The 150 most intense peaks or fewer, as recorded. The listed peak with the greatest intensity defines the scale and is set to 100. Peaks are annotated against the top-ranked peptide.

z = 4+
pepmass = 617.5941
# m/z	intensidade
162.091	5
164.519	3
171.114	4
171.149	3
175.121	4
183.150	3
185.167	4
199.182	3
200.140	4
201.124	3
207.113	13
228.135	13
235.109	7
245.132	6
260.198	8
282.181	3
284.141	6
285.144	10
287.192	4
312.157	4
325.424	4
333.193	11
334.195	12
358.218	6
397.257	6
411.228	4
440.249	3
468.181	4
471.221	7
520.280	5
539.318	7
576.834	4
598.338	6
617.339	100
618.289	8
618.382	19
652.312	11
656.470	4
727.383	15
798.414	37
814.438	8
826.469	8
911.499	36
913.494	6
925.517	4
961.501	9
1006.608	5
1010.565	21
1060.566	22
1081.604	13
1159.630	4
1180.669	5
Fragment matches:
ion	m/z
y2 +IK	260.198
y3 +H	397.257
y5 +NS	598.338
y7 +AE	798.414
y8 +L	911.499
y9 +V	1010.565
y10 +A	1081.604
y11 +V	1180.669
b2 +FS	235.109
b9	961.501
b10 +V	1060.566
b11 +V	1159.630
a2	207.113
int VA	171.114
int VQ-CO	200.140
int VQ	228.135
int PDV	312.157
int PDVV	411.228
int VKPD	440.249
Possible peptides:
#1 FSTSVKPDVVVQVAVLAENSHIK (0.99)
Chemical formula: C111H183N29O34 | Calculated mass: 2466.3482 Da | Precursor mass error: -0.4 ppm | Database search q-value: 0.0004 | Species: Mus musculus | Stretches of unproven order: F1-S2, T3-V9, A17-E18, N19-S20, I22-K23

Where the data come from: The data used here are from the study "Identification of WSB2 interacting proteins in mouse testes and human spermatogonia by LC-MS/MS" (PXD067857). The study's record names Homo sapiens and Mus musculus. Experimental condition: material: testis lysate; treatment: anti-WSB2 pull-down. Enzymatic digestion was performed using trypsin. The data come from Orbitrap Fusion Lumos. Peaks come from MaxQuant's processed lists, in which most multiply charged fragments are given as 1+.